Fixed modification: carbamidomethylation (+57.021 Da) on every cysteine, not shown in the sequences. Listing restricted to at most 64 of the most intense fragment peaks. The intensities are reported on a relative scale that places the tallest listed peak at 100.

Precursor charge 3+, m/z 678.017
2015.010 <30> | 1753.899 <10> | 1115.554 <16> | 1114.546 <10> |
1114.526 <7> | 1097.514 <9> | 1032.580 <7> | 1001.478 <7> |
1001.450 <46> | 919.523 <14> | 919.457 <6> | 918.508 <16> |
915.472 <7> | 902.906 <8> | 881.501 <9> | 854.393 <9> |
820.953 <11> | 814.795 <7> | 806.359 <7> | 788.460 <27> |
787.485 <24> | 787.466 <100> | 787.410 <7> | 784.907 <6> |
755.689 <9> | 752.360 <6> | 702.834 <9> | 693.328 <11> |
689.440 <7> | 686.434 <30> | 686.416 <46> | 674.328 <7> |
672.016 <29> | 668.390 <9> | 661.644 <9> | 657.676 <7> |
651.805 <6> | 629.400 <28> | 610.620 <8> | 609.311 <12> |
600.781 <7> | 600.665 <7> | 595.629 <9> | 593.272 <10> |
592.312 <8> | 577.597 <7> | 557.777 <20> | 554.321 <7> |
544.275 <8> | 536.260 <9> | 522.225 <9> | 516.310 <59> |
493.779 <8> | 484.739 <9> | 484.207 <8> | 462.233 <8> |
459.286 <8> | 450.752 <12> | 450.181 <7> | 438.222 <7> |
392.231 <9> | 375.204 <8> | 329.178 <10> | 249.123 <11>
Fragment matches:
- 787.466: y8
- 516.310: y5
- 1001.450: b8
- 686.416: y7
- 672.016: p-H2O³⁺
- 629.400: y6
- 557.777: b9²⁺
- 918.508: y9
- 450.752: y9-H2O²⁺
- 693.328: b12-H2O²⁺
- 329.178: y3-NH3
- 1114.546: b9
- 1753.899: y16-NH3
- 854.393: b7
- 1097.514: b9-NH3
- 459.286: y4
- 462.233: int GKEF
- 450.181: b4
Rank 1: FNMGKEFFLMTGLGLQAK (prob. 0.99)
Formula: C94H146N22O24S2; Intensity explained: 49%; Bonds covered: 9 of 17; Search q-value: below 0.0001; Measured neutral mass: 2031.029 Da; Order not shown by the fragments: F1-G4, K5-F7, L15-K18

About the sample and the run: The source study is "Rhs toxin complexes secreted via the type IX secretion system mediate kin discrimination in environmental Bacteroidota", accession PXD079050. Origin (species): Chryseobacterium nematophagum. Conditions of this sample: material: culture supernatant (secreted proteins); genotype: wild type; time: overnight culture; extract: TCA precipitation. The protease used was trypsin. Analysis was carried out on timsTOF HT.